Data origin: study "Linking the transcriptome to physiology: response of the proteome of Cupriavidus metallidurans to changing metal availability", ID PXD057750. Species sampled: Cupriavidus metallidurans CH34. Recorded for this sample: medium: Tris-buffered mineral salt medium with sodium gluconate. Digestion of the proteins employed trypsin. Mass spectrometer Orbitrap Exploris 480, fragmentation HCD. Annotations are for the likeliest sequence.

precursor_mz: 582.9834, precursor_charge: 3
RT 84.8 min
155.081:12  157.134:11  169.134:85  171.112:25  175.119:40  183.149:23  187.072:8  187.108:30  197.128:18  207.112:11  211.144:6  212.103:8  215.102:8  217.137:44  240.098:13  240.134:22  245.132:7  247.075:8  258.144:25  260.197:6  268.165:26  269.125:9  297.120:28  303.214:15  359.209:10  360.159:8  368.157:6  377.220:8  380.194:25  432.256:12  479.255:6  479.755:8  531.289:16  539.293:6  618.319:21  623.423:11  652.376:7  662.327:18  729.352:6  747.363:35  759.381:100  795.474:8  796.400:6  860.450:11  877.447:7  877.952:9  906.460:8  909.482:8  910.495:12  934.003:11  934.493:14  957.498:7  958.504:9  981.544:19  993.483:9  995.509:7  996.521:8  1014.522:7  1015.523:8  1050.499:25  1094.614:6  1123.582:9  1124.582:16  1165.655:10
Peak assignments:
- 260.197: y2
- 623.423: y5
- 795.474: y7
- 910.495: y8
- 981.544: y9
- 1094.614: y10
- 1165.655: y11
- 187.072: b2
- 539.293: y10-NH3²⁺
- 240.098: b3-H2O
- 297.120: b4-H2O
- 368.157: b5-H2O
Assignment: EGAGAPVAIADGN(+0.98)HLLLK
Certainty: highly likely
Chemical formula: C77H127N21O25
Calculated mass: 1745.9312 Da
Precursor error: -1.6 ppm
Explained intensity: 13%
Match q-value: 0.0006
Taxon: Cupriavidus metallidurans
Precursor neutral mass: 1745.928 Da
Order not fixed by the main ion series: E1-G2, A3-V7, G12-N13, H14-L16, L17-K18